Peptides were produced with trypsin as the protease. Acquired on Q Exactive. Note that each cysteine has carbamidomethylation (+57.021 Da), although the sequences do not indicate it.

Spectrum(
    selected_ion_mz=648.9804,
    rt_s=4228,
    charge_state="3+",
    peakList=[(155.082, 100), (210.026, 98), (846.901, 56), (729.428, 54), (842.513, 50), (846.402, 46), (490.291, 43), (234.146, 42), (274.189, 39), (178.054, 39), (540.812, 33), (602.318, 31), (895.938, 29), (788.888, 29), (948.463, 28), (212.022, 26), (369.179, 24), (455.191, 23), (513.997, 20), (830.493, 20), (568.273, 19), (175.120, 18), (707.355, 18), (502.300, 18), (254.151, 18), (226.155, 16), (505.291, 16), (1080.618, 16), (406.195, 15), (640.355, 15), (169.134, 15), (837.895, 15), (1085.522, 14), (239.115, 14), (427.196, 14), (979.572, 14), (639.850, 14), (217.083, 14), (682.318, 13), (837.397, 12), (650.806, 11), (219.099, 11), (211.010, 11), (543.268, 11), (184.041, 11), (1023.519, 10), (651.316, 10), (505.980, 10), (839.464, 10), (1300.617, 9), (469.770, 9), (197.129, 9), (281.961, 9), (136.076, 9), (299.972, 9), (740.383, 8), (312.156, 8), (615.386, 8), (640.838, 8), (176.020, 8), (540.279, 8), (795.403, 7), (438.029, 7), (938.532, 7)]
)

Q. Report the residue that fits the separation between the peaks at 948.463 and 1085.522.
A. The difference is 137.059, which corresponds to histidine (H), residue mass 137.059.

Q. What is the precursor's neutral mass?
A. From (m/z − 1.00728) × 3 we get 1943.919 Da.

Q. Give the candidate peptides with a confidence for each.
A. GPVDYINTHGTSTPVGDSK
Posterior probability: 0.99
Other contenders: none in contention

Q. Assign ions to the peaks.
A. 136.08 [immonium Y], 155.08 [b2+], 226.16 [a3+], 234.15 [y2+], 254.15 [b3+], 312.16 [PVD internal], 369.18 [b4+], 406.20 [y4+], 543.27 [y11++], 602.32 [y6+], 707.36 [y14++], 788.89 [y15++], 837.40 [y16-H2O++], 837.90 [y16-NH3++], 846.40 [y16++], 846.90 [y16++ M+1], 895.94 [y17++], 948.46 [y10+], 1085.52 [y11+], 1300.62 [y13+]